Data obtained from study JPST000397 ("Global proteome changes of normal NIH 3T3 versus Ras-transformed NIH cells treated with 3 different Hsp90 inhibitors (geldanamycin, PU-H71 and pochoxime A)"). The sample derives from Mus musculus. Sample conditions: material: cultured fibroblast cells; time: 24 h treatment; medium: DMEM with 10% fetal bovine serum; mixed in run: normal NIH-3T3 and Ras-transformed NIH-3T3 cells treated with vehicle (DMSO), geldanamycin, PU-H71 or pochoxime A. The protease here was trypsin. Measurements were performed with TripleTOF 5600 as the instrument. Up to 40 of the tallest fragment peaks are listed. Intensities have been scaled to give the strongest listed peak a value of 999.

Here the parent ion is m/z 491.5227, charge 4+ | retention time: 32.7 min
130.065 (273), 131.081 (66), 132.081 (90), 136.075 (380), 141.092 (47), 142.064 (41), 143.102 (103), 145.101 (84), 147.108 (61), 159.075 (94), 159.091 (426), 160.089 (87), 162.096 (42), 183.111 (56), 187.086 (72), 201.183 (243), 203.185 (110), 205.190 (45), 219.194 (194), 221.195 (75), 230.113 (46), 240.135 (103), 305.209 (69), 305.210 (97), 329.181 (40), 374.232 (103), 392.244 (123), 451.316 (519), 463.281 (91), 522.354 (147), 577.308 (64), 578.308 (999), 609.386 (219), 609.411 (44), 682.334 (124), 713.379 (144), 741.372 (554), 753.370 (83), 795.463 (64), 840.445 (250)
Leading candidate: (+304.21)-SADYVVTGAWSAK(+304.21)
Confidence in the match: 99%
Alternatives: none in contention
PTMs: an iTRAQ 8-plex tag on the N-terminus and an iTRAQ 8-plex tag on K13 | Elemental formula: C75[13C]14H139N21[15N]2O26 | Mass error: -2.8 ppm | Intensity explained: 66% | Bonds covered: 9 of 12 | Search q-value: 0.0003 | Protein match: Phosphoserine aminotransferase (Psat1, Q99K85) | Species: Mus musculus | Measured neutral mass: 1962.062 Da | Residues the ladder does not order: V6-A9
Marked peaks:
578.31	b3
741.37	b4
451.32	y1
159.09	immonium W
136.08	immonium Y
840.45	b5
609.39	y3
522.35	y2
713.38	a4
392.24	b1
305.21	intact tag
159.08	internal-TG
463.28	b2
131.08	internal-TG-CO
795.46	y4
230.11	internal-TGA
329.18	internal-VTGA